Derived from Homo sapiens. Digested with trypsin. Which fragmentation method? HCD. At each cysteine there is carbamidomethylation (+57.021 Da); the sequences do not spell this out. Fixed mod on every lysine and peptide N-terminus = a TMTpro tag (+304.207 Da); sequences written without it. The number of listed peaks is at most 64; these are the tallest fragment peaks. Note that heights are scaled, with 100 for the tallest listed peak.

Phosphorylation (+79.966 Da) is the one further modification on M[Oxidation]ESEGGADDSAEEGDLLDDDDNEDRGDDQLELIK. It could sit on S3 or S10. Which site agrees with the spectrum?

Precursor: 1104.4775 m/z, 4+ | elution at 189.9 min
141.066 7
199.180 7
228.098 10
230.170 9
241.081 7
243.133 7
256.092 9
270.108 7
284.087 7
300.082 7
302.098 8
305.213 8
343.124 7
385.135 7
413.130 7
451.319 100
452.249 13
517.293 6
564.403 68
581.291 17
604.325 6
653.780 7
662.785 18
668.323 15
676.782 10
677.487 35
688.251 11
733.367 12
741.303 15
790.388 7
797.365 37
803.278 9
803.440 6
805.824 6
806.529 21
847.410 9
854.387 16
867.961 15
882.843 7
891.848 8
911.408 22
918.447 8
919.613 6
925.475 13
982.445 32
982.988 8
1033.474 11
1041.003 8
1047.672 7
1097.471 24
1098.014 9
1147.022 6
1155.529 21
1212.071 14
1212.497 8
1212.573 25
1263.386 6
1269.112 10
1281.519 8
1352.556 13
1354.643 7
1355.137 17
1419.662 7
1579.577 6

S10 accounts for b_4+ at 797.365, b_7+ at 982.445 and b_8+ at 1097.471, which S3 cannot do. It is on S10, making the peptide M[Oxidation]ESEGGADDS[Phospho]AEEGDLLDDDDNEDRGDDQLELIK.

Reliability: 99%
Peak labels:
243.133 internal LE
302.098 internal ADD
305.213 intact tag
451.319 y_1+
452.249 b_1+
517.293 b_2-CH4SO+
564.403 y_2+
581.291 b_2+
604.325 b_3-CH4SO+
668.323 b_3+
677.487 y_3+
733.367 b_4-CH4SO+
790.388 b_5-CH4SO+
797.365 b_4+
803.440 y_11++
806.529 y_4+
847.410 b_6-CH4SO+
854.387 b_5+
867.961 y_12++
911.408 b_6+
918.447 b_7-CH4SO+
919.613 y_5+
982.445 b_7+
1033.474 b_8-CH4SO+
1047.672 y_6+
1097.471 b_8+
1212.497 b_9+
1281.519 b_10-H3PO4+
1352.556 b_11-H3PO4+
1579.577 b_12+